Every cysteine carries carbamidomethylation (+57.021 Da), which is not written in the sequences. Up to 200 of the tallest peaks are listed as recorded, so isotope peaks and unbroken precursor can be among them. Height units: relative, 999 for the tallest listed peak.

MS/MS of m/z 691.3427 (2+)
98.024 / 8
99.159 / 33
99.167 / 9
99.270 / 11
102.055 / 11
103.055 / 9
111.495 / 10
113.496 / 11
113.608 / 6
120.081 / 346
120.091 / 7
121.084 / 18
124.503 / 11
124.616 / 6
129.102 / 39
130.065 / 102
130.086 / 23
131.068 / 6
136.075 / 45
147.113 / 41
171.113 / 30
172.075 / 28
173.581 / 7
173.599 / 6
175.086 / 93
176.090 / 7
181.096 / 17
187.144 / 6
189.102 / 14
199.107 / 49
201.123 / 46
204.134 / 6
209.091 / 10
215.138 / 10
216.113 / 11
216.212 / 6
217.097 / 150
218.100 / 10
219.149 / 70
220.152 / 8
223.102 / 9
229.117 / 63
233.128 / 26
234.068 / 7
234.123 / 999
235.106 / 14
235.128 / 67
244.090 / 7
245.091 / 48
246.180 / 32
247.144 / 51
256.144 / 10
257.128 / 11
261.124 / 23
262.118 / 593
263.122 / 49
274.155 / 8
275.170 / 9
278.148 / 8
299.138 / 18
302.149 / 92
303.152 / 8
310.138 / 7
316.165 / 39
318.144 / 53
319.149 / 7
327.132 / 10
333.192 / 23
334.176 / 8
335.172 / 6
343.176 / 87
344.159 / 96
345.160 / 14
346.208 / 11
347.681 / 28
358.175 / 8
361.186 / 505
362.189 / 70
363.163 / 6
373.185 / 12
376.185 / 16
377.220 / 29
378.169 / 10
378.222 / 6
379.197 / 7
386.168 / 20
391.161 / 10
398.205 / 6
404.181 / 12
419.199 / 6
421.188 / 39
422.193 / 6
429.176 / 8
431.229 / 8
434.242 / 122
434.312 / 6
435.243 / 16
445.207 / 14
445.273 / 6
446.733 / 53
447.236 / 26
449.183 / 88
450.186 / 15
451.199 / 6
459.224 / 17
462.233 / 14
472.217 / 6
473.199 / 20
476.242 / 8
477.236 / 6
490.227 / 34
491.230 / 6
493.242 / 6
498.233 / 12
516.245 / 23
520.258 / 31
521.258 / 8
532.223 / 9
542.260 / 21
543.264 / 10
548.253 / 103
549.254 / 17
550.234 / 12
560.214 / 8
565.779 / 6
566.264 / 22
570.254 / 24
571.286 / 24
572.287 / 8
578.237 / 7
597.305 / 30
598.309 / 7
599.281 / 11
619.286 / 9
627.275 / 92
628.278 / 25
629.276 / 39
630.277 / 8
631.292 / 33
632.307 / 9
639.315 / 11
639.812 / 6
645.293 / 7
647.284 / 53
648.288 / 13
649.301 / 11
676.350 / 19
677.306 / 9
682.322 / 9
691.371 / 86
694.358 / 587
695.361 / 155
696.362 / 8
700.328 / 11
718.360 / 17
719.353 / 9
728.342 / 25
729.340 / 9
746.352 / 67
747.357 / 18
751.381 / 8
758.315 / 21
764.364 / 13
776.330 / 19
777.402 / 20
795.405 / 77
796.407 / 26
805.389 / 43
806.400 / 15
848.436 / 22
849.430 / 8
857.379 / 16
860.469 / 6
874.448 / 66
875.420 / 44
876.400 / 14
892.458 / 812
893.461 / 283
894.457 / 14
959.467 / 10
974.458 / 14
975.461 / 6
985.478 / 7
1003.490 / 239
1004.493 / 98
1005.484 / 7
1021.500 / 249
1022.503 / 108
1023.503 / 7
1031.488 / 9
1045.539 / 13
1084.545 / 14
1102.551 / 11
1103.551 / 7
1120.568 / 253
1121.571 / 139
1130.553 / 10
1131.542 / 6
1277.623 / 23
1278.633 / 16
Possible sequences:
#1 NFVEPTPYGMVK | 99%
Mods: none | Elemental formula: C64H96N14O18S | Monoisotopic mass: 1380.6748 Da | Bonds covered: 10 of 11 | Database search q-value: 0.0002 | Organism: Segatella baroniae | Observed mass: 1380.671 Da | Order not shown by the fragments: N1-F2
Assigned peaks: y1 = 147.113, y2 = 246.180, y3 = 377.220, y4 = 434.242, y5 = 597.305, y6 = 694.358, y6^2 = 347.681, y7 = 795.405, y7^2 = 398.205, y8 = 892.458, y8^2 = 446.733, y9 = 1021.500, y10 = 1120.568, b2 = 262.118, b3 = 361.186, b4 = 490.227, y1-H2O = 129.102, y1-NH3 = 130.086, y7-H2O = 777.402, y8-H2O = 874.448, y9-H2O = 1003.490, y10-H2O = 1102.551, b2-NH3 = 245.091, b3-H2O = 343.176, b3-NH3 = 344.159, b4-H2O = 472.217, b4-NH3 = 473.199, b5-NH3 = 570.254, a2 = 234.123, a3 = 333.192, a4 = 462.233, int PT-CO = 171.113, int PT-H2O = 181.096, int PT = 199.107, int VE-CO = 201.123, int FV-CO = 219.149, int VE = 229.117, int PY-CO = 233.128, int FV = 247.144, int PY = 261.124, int PYG = 318.144, int FVE-H2O = 358.175, int FVE = 376.185, int PYGM = 449.183, int YGMV = 451.199, int PTPY = 459.224, int PTPYG = 516.245, int PYGMV = 548.253, int PTPYGM = 647.284, immonium E = 102.055, immonium F = 120.081, immonium Y = 136.075, immonium F isotope = 121.084, int FV-CO isotope = 220.152, a2 isotope = 235.128, b2 isotope = 263.122, int PYG isotope = 319.149, b3-NH3 isotope = 345.160, b3 isotope = 362.189, y3 isotope = 378.222, y4 isotope = 435.243, y8^2 isotope = 447.236, int PYGM isotope = 450.186, b4 isotope = 491.230, int PYGMV isotope = 549.254, y5 isotope = 598.309, int PTPYGM isotope = 648.288, y6 isotope = 695.361, y6 2nd isotope = 696.362, y7 isotope = 796.407, y8 isotope = 893.461, y8 2nd isotope = 894.457, y9-H2O isotope = 1004.493, y9 isotope = 1022.503, y9 2nd isotope = 1023.503, y10-H2O isotope = 1103.551, y10 isotope = 1121.571

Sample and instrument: Sample origin: Segatella baroniae B14. Sample conditions: strain: B14; material: cells; medium: M2-B. Proteins were cut into peptides with trypsin. The peptide ions were fragmented by HCD; the mass spectrometer was Q Exactive HF.